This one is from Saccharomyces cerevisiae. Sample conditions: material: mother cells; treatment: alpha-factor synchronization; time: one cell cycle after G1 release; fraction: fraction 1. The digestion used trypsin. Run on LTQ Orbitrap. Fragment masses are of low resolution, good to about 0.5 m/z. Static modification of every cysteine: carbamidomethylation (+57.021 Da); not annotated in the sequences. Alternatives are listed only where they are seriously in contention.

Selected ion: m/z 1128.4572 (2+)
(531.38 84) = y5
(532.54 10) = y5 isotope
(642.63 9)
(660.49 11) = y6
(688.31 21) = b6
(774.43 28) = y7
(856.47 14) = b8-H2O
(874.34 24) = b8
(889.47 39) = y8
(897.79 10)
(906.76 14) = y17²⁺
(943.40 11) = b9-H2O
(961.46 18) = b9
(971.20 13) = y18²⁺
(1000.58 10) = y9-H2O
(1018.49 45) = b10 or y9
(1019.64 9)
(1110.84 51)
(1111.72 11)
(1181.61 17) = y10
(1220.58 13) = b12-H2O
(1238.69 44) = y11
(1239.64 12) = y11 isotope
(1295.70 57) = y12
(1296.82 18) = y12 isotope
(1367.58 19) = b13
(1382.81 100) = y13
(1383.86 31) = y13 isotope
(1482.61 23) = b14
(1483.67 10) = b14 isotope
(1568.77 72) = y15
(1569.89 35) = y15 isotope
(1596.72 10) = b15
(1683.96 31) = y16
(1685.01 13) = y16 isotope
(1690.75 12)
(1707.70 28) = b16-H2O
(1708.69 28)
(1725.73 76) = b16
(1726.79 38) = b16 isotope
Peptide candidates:
- GEEEQDGESGGYEDNEPSISK - almost certain
Mods: none; Monoisotopic mass: 2254.8986 Da; Cleavages seen: 12 of 20; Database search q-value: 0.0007; Source protein: Ino eighty subunit 2 (IES2, P40154); Stretches of unproven order: G1-E3, G7-E8, Y12-E13, P17-K21